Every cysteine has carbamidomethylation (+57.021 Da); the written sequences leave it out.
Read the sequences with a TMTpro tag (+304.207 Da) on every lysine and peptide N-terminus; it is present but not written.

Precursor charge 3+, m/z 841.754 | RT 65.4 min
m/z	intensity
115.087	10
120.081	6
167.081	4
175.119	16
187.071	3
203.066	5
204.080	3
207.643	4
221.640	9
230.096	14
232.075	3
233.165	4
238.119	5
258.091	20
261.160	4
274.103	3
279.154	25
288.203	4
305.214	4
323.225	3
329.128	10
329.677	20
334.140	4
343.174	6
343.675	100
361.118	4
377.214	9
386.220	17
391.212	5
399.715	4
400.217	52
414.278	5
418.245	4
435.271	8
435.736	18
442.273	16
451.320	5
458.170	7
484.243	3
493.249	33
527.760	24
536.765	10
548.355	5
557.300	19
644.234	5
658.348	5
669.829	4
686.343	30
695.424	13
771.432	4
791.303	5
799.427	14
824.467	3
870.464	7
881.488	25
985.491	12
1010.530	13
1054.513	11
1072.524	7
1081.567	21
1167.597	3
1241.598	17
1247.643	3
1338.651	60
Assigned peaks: 175.119 = y(1); 288.203 = y(2); 435.271 = y(3); 548.355 = y(4); 695.424 = y(5); 824.467 = y(6); 881.488 = y(7); 1010.530 = y(8); 1081.567 = y(9); 1241.598 = y(10); 1338.651 = y(11); 669.829 = y(11)(2+); 442.273 = b(1); 221.640 = b(1)(2+); 557.300 = b(2); 279.154 = b(2)(2+); 686.343 = b(3); 343.675 = b(3)(2+); 799.427 = b(4); 400.217 = b(4)(2+); 870.464 = b(5); 435.736 = b(5)(2+); 985.491 = b(6); 493.249 = b(6)(2+); 1072.524 = b(7); 536.765 = b(7)(2+); 418.245 = y(3)-17; 391.212 = b(4)-18(2+); 484.243 = b(6)-18(2+); 1054.513 = b(7)-18; 527.760 = b(7)-18(2+); 1167.597 = b(8)-18; 414.278 = a(1); 658.348 = a(3); 771.432 = a(4); 187.071 = int AD; 203.066 = int DS; 204.080 = int CA-28; 230.096 = int PC-28; 232.075 = int CA; 233.165 = int FI-28; 258.091 = int PC; 261.160 = int FI; 274.103 = int ADS; 329.128 = int PCA; 334.140 = int GEF; 361.118 = int CAE; 458.170 = int PCAE; 644.234 = int PCAEGE; 120.081 = imm. F; 305.214 = tag ion
First choice: HDELADSLPCAEGEFIFLR
Probability correct: 99%
Molecular formula: C106[13C]7H172N26[15N]2O35S
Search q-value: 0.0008
Order not shown by the fragments: none

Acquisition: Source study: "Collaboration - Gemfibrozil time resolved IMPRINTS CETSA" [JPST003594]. Material from Homo sapiens was analysed. Sample details: strain: PC3; fraction: 5. Peptides were generated by digestion with trypsin. The fragmentation method was HCD, and the measurements were made on Q Exactive.